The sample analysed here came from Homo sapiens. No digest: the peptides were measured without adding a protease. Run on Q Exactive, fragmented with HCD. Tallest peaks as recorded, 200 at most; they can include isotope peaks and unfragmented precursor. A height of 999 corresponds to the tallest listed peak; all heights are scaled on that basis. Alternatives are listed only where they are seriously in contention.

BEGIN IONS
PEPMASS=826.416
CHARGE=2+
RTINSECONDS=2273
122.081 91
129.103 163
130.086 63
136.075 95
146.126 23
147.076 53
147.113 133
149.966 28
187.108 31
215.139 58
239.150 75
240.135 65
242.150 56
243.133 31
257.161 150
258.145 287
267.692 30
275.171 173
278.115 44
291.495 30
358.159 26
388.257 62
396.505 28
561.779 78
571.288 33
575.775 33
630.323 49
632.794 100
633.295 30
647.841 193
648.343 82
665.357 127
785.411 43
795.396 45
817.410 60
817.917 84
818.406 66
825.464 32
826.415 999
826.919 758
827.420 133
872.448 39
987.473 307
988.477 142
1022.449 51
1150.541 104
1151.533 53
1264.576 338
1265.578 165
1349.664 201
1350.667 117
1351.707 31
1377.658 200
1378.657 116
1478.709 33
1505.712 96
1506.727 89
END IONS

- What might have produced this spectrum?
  {"LEDGRTLSDYNIQK": "99%"}

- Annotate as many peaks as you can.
  129.103 [y1-H2O]; 130.086 [y1-NH3]; 136.075 [immonium Y]; 147.113 [y1]; 215.139 [a2]; 242.150 [int(IQ)]; 243.133 [b2]; 257.161 [y2-H2O]; 258.145 [y2-NH3]; 275.171 [y2]; 278.115 [int(YN)]; 358.159 [b3]; 388.257 [y3]; 571.288 [b5]; 575.775 [b10^2]; 632.794 [b11^2]; 633.295 [b11^2+i]; 647.841 [y11^2]; 648.343 [y11^2+i]; 665.357 [y5]; 785.411 [b7]; 817.410 [p-H2O^2]; 817.917 [p-NH3^2]; 826.415 [p^2]; 826.919 [p^2+i]; 827.420 [p^2+2i]; 872.448 [b8]; 987.473 [b9]; 988.477 [b9+i]; 1150.541 [b10]; 1264.576 [b11]; 1265.578 [b11+i]; 1349.664 [a12]; 1350.667 [a12+i]; 1377.658 [b12]; 1378.657 [b12+i]; 1505.712 [b13]; 1506.727 [b13+i]

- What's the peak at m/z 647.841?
  m/z 647.841 is y11^2: the last 11 residues (GRTLSDYNIQK), charge 2+.